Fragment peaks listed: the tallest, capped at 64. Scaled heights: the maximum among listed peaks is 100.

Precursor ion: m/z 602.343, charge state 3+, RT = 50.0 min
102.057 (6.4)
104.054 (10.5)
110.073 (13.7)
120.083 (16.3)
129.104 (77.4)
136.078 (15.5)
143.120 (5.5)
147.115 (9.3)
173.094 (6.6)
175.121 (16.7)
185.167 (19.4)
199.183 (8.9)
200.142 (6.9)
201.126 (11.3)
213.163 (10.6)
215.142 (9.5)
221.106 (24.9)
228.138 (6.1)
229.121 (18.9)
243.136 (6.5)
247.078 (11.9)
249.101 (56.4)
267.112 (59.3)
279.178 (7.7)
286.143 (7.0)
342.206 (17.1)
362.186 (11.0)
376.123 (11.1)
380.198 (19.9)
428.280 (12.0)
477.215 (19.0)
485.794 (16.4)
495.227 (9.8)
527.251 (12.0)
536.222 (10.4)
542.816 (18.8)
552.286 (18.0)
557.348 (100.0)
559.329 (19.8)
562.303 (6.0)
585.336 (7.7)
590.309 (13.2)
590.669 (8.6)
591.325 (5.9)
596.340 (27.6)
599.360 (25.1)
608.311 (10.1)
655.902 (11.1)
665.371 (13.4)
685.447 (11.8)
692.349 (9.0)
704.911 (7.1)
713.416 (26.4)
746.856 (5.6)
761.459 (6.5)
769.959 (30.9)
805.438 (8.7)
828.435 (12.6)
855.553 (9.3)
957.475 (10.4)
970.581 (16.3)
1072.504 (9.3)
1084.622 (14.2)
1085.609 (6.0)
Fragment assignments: 175.121 y(1), 557.348 y(5), 279.178 y(5)²⁺, 685.447 y(6), 855.553 y(8), 428.280 y(8)²⁺, 970.581 y(9), 485.794 y(9)²⁺, 1084.622 y(10), 542.816 y(10)²⁺, 599.360 y(11)²⁺, 655.902 y(12)²⁺, 713.416 y(13)²⁺, 769.959 y(14)²⁺, 559.329 y(15)³⁺, 267.112 b(2), 380.198 b(3), 495.227 b(4), 608.311 b(5), 249.101 b(2)-H2O, 362.186 b(3)-H2O, 477.215 b(4)-H2O, 102.057 a(1), 596.340 parent-H2O³⁺, 173.094 AT internal, 200.142 LN-CO internal, 201.126 LD-CO internal, 228.138 LN internal, 229.121 LD internal, 286.143 N[+0.9840]GL internal, 342.206 LDI internal, 110.073 imm H
First choice: EHLDILNN[+0.9840]GLKPLATR (confidence 99%)
Formula: C79H133N23O25
Calculated mass: 1803.9843 Da
Explained intensity: 61%
Measured neutral mass: 1804.007 Da

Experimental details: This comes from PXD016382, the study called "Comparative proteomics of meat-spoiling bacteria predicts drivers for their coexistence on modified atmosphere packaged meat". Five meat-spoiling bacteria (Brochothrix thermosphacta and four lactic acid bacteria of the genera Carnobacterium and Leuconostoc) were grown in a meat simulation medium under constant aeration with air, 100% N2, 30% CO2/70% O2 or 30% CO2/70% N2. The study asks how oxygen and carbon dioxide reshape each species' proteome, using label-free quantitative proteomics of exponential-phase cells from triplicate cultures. Conditions of this sample: material: bacterial cells; medium: meat simulation medium; time: exponential growth phase. Proteolysis was carried out with trypsin. Precursors were fragmented using HCD; instrument: Q Exactive HF-X.